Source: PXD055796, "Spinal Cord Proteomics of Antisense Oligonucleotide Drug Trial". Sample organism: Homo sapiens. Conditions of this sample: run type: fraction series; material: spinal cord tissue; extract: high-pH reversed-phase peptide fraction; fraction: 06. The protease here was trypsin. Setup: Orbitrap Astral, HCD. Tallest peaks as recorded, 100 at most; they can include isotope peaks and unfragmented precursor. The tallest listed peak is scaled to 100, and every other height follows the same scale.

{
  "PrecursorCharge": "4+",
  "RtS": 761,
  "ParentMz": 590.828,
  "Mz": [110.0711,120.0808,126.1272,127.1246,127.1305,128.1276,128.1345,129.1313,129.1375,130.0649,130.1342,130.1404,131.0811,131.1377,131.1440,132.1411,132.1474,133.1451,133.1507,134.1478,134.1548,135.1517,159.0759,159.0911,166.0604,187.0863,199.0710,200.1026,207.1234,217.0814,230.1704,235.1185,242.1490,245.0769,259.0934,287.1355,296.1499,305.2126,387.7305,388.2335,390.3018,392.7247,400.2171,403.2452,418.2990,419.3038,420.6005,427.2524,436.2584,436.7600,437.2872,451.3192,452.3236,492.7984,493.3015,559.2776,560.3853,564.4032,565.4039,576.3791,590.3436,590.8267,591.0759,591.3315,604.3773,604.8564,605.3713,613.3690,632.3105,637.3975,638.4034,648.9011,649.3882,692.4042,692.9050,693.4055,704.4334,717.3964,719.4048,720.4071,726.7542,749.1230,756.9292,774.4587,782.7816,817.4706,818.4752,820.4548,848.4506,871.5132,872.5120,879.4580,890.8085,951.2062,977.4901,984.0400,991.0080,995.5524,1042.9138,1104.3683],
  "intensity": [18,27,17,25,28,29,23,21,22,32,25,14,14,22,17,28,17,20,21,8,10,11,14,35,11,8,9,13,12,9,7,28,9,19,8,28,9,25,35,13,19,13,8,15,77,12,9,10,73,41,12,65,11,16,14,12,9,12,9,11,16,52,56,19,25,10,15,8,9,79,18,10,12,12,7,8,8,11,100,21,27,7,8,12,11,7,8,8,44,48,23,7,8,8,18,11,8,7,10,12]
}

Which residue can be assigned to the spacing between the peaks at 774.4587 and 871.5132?
A residue mass of 97.0528, that of proline (P), matches the observed gap of 97.0545.

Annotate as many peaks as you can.
b3 at 719.40, y2 at 637.40, b1 at 418.30, y4 2+ at 436.26, y1 at 451.32, precursor 4+ 13C at 591.08, precursor 4+ at 590.83, y4 at 871.51, b4 at 848.45, y4 2+ 13C at 436.76, immonium W at 159.09, y3 2+ at 387.73, reporter at 128.13, reporter at 132.14, internal SAQ at 287.14, reporter at 127.13, internal PH at 235.12, reporter at 127.12, b2 at 604.38, cleaved tag at 305.21, reporter at 130.13, y4 13C at 872.51, reporter at 128.13, reporter at 131.14, reporter at 129.14, reporter at 133.15, reporter at 129.13, b3 13C at 720.41, reporter at 133.15, a1 at 390.30, internal DE at 245.08, precursor 4+ 13C2 at 591.33, immonium H at 110.07, b5 at 977.49, y2 13C at 638.40, reporter at 126.13, reporter at 132.15, reporter at 131.14, y5 2+ at 492.80, reporter at 130.14, internal SA-CO at 131.08, y5 2+ 13C at 493.30, internal SA at 159.08, y3 2+ 13C at 388.23, internal AQ at 200.10, b1 13C at 419.30, y9 2+ at 692.40, y3 at 774.46, internal PH-CO at 207.12, a2 at 576.38, reporter at 135.15, y1 13C at 452.32, y7-NH3 2+ at 604.86, reporter at 134.15, internal QL at 242.15, internal ES at 217.08, internal ES-H2O at 199.07, reporter at 134.15, internal SAQL at 400.22, a4 at 820.45, y10 2+ at 756.93, y9 2+ 13C2 at 693.41, internal EE at 259.09, y7 2+ at 613.37, y9 2+ 13C at 692.91

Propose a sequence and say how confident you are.
[+304.2071]-LWDEESAQLLPHWK[+304.2071] - very high, 99%

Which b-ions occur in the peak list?
b1, b2, b3, b4 and b5.

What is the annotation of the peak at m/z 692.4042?
The peak at m/z 692.4042 comes from y9 2+, that is, the last 9 residues (SAQLLPHWK), charge 2+.